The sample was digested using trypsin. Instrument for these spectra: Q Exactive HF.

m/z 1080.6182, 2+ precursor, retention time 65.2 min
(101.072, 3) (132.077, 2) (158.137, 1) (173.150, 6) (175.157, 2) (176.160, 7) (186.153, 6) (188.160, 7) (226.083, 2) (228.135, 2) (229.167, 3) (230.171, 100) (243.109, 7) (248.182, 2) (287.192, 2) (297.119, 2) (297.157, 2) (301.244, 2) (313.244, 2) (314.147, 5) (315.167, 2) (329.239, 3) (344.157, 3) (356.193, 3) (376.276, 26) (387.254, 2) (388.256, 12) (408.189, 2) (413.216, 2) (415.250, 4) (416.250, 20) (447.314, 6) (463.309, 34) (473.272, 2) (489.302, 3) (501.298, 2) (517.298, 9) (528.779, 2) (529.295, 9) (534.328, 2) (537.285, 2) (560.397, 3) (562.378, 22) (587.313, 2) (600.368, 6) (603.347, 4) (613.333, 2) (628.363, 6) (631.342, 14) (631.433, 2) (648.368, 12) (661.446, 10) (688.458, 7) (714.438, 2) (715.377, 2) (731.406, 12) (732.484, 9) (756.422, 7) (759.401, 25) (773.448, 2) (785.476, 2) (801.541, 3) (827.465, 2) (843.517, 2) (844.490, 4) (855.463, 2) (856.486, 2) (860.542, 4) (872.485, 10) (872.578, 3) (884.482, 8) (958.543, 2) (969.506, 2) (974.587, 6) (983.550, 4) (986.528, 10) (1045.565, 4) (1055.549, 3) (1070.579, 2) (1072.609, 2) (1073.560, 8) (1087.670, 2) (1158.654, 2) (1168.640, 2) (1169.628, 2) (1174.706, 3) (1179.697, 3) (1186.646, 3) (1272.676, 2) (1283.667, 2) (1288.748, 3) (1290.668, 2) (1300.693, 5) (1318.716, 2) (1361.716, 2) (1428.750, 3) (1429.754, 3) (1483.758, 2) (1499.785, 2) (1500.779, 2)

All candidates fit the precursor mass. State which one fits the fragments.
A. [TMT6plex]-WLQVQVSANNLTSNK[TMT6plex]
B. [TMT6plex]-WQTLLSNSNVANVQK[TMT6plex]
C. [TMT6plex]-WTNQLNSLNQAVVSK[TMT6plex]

Option: C; peptide: [TMT6plex]-WTNQLNSLNQAVVSK[TMT6plex]. b and y ions with a match: 2 for A, 5 for B and 21 for C.

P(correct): 99%
Assignments: 230.171 = cleaved tag | 463.309 = y2 | 376.276 = y1 | 759.401 = b4 | 562.378 = y3 | 416.250 = b1 | 631.342 = b3 | 388.256 = a1 | 731.406 = a4 | 661.446 = y4 | 872.485 = b5 | 986.528 = b6 | 517.298 = b2 | 732.484 = y5 | 1073.560 = b7 | 243.109 = int. NQ | 974.587 = y7 | 1300.693 = b9 | 314.147 = int. NQA | 844.490 = a5 | 860.542 = y6 | 1045.565 = a7 | 603.347 = a3 | 101.072 = Q immonium | 1186.646 = b8 | 1055.549 = b7-H2O | 356.193 = int. NQL | 489.302 = a2 | 1174.706 = y9 | 1429.754 = b10 iso1 | 344.157 = int. TNQ | 1428.750 = b10 | 1288.748 = y10 | 228.135 = int. LN | 843.517 = y6-NH3 | 1087.670 = y8 | 1500.779 = b11 iso1 | 297.157 = int. LNS-H2O | 1168.640 = b8-H2O | 413.216 = int. NQAV | 613.333 = b3-H2O | 1158.654 = a8 | 315.167 = int. LNS | 969.506 = b6-NH3 | 1283.667 = b9-NH3 | 1169.628 = b8-NH3 | 1499.785 = b11 | 855.463 = b5-NH3